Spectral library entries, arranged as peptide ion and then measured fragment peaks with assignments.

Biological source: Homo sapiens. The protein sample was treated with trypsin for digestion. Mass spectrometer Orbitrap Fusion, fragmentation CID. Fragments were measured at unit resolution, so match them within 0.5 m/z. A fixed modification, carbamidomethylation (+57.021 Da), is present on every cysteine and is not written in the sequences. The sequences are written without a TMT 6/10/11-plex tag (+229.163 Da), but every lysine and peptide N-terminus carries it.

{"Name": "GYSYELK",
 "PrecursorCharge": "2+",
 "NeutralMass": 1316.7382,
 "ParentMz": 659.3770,
 "mz": [638.0, 1160.3, 829.3, 489.4, 1163.3, 1161.3, 376.4, 868.7, 650.5, 942.6, 1088.7, 1162.3, 1159.4, 781.5, 537.5, 618.5, 230.4, 422.5, 450.3, 644.5, 624.3, 1031.4, 287.3, 801.2, 700.3, 616.0, 960.3, 627.2, 1164.6, 830.5, 633.1, 631.9, 672.4, 582.6, 580.7, 509.6, 490.5, 605.7, 1142.3, 685.2],
 "intensity": [1000, 822, 806, 727, 706, 505, 468, 464, 430, 429, 426, 402, 395, 362, 260, 249, 243, 238, 228, 192, 187, 181, 161, 159, 158, 144, 142, 142, 134, 116, 109, 102, 93, 90, 89, 84, 78, 74, 67, 66],
 "assignment": ["", "", "b5", "y2", "", "", "y1", "y5", "p-H2O++", "b6", "", "", "", "y4", "b3", "y3", "", "a2", "b2", "", "", "", "b1", "", "b4", "", "", "", "", "", "", "", "a4", "", "", "a3", "y2 M+1", "", "", ""]}
How sure: 99%